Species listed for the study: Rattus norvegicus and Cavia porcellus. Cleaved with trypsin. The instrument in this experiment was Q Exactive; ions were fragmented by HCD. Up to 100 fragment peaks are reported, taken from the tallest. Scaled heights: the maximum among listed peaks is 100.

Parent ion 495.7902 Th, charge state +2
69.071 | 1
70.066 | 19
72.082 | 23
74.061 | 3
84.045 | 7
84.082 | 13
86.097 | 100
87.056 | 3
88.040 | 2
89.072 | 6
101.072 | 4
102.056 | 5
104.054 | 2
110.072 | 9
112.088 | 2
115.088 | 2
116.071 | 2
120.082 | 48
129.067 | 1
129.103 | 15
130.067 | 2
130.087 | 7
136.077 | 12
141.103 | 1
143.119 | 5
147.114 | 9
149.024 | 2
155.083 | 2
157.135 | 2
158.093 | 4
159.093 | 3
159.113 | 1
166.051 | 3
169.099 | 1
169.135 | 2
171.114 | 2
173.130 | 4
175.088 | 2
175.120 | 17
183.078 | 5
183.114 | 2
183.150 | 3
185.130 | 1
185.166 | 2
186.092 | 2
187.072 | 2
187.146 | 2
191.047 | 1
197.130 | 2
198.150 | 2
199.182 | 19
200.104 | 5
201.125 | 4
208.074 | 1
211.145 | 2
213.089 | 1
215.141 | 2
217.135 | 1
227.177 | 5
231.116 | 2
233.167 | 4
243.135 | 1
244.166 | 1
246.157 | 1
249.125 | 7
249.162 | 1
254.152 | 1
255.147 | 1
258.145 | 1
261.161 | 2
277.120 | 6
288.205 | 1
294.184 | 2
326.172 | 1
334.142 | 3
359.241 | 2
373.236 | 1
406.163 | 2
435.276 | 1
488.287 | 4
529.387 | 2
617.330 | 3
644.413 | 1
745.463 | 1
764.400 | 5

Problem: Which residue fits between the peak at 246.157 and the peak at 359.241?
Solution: Observed difference: 113.084. Matching residue: leucine or isoleucine (L/I). Residue mass: 113.084.

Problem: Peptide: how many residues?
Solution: The peptide has 8 residues.

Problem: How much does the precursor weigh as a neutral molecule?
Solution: M = (m/z − 1.00728) × 2 = 989.566 Da.

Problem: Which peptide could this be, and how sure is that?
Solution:
  LLFEELAR (near certain, 99%)

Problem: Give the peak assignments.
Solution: 84.045 -> E-H2O immonium | 86.097 -> L/I immonium | 102.056 -> E immonium | 112.088 -> R-NH3 immonium | 120.082 -> F immonium | 157.135 -> int(LA-CO) | 158.093 -> y1-NH3 | 175.120 -> y1 | 185.130 -> int(LA) | 199.182 -> a2 | 215.141 -> int(EL-CO) | 227.177 -> b2 | 233.167 -> int(LF-CO) | 243.135 -> int(EL) | 246.157 -> y2 | 249.125 -> int(FE-CO) | 261.161 -> int(LF) | 277.120 -> int(FE) | 359.241 -> y3 | 406.163 -> int(FEE) | 488.287 -> y4 | 617.330 -> y5 | 764.400 -> y6